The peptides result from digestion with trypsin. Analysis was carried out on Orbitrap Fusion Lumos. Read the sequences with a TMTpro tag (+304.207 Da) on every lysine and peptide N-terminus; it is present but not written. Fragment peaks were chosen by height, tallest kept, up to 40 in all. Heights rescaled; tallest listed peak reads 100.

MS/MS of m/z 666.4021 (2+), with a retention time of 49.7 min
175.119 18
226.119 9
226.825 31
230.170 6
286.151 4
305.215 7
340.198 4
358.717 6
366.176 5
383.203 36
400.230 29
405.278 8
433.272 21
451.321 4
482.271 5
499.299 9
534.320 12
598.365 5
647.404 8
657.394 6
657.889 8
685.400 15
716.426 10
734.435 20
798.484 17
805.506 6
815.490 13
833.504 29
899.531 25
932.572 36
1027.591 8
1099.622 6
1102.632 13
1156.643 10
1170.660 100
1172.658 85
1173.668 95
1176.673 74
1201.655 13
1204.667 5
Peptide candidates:
1) QTISVVPQR, 99%
PTMs: only the fixed ones; Formula: C52[13C]7H103N15[15N]2O17; Monoisotopic mass: 1330.7893 Da; Precursor mass error: +0.2 ppm; Share of listed intensity explained: 43%
Fragment ions:
m/z 175.12: y1
m/z 226.12: int(PQ)
m/z 286.15: y2-NH3
m/z 305.22: cleaved tag
m/z 383.20: y3-NH3
m/z 400.23: y3
m/z 405.28: a1
m/z 433.27: b1
m/z 482.27: y4-NH3
m/z 499.30: y4
m/z 534.32: b2
m/z 598.37: y5
m/z 647.40: b3
m/z 657.39: prec-H2O 2+
m/z 657.89: prec-NH3 2+
m/z 685.40: y6
m/z 716.43: b4-H2O
m/z 734.44: b4
m/z 798.48: y7
m/z 805.51: a5
m/z 815.49: b5-H2O
m/z 833.50: b5
m/z 899.53: y8
m/z 932.57: b6